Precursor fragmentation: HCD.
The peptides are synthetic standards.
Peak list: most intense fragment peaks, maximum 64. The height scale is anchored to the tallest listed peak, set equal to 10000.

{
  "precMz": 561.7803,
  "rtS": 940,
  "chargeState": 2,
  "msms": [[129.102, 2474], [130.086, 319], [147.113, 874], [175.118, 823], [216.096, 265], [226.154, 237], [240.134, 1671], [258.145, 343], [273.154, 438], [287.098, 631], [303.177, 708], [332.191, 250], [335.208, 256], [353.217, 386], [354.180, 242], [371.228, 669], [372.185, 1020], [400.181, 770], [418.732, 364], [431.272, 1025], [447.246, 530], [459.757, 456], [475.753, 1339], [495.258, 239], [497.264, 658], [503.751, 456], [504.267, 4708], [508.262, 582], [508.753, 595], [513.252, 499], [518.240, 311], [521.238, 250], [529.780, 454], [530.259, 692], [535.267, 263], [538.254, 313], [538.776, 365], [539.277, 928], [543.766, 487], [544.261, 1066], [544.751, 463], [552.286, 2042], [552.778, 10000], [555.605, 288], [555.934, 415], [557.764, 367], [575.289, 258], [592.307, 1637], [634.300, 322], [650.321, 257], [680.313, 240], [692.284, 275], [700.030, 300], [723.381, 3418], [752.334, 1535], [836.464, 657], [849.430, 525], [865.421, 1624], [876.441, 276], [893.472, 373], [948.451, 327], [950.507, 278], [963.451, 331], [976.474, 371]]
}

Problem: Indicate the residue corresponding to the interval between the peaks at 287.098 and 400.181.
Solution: A residue mass of 113.084, that of leucine or isoleucine (L/I), matches the observed gap of 113.083.

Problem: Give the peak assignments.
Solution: 552.78 precursor-18^2+ | 504.27 y9^2+ | 723.38 y5 | 240.13 internal EK-18 | 475.75 y8^2+ | 431.27 y3 | 372.19 a5 | 175.12 y1 | 400.18 b5 | 303.18 y2 | 836.46 y6 | 287.10 b4 | 447.25 y7^2+ | 893.47 y7 | 418.73 y6^2+ | 258.15 internal EK | 948.45 b9 | 950.51 y8 | 876.44 y7-17 | 692.28 b7 | 495.26 y9-18^2+

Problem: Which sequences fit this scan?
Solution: DGGGLYEKQR, probability 0.99